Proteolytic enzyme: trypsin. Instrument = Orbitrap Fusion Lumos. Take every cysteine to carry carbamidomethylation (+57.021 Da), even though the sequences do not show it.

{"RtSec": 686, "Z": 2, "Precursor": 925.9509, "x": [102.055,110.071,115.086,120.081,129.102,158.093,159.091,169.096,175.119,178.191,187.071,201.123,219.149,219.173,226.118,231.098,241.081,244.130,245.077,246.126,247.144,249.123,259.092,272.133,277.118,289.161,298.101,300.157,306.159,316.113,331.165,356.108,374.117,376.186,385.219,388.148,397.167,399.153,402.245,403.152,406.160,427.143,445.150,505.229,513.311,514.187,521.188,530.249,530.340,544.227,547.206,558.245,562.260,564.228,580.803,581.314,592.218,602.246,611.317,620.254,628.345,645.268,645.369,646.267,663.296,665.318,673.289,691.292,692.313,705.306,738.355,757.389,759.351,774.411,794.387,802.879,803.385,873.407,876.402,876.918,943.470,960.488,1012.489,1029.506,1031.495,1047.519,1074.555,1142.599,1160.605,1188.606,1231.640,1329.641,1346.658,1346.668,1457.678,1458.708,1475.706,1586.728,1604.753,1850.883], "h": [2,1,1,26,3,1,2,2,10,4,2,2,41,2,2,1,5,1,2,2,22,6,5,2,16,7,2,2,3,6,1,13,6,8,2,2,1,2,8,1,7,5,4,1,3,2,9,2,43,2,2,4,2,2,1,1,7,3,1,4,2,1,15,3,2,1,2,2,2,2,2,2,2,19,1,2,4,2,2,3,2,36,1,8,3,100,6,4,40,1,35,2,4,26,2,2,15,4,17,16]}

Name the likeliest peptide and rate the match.
VFEEDALSWEDKLNR (secure, 99%)

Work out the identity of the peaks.
- 102.055: imm. E
- 120.081: imm. F
- 158.093: y1-NH3
- 159.091: imm. W
- 175.119: y1
- 187.071: int. DA
- 201.123: int. LS
- 219.149: a2
- 231.098: int. EE-CO
- 241.081: int. EE-H2O
- 244.130: int. DK
- 245.077: int. ED
- 247.144: b2
- 249.123: int. FE-CO
- 259.092: int. EE
- 272.133: y2-NH3
- 277.118: int. FE
- 289.161: y2
- 298.101: int. EDA-H2O
- 300.157: int. DAL
- 316.113: int. EDA
- 356.108: int. EED-H2O
- 374.117: int. EED
- 376.186: b3
- 385.219: y3-NH3
- 388.148: int. FEE-H2O
- 402.245: y3
- 406.160: int. FEE
- 505.229: b4
- 513.311: y4-NH3
- 521.188: int. FEED
- 530.340: y4
- 580.803: y9^2
- 602.246: b5-H2O
- 620.254: b5
- 628.345: y5-NH3
- 645.369: y5
- 663.296: a6
- 665.318: y11-NH3^2
- 691.292: b6
- 738.355: y12^2
- 757.389: y6-NH3
- 774.411: y6
- 802.879: y13^2
- 943.470: y7-NH3
- 960.488: y7
- 1029.506: y8-H2O
- 1047.519: y8
- 1142.599: y9-H2O
- 1160.605: y9
- 1231.640: y10
- 1329.641: y11-NH3
- 1346.668: y11
- 1475.706: y12
- 1586.728: y13-H2O
- 1604.753: y13
- 1850.883: prec

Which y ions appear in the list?
y1, y2, y3, y4, y5, y6, y7, y8, y9, y10, y11, y12 and y13.

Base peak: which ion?
The peak at m/z 1047.519 belongs to y8, i.e. the last 8 residues (SWEDKLNR), charge 1+.

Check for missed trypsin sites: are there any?
Number missed: 1, directly after K12.

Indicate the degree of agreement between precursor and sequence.
The error is +1.4 ppm relative to the theoretical m/z of 925.9496.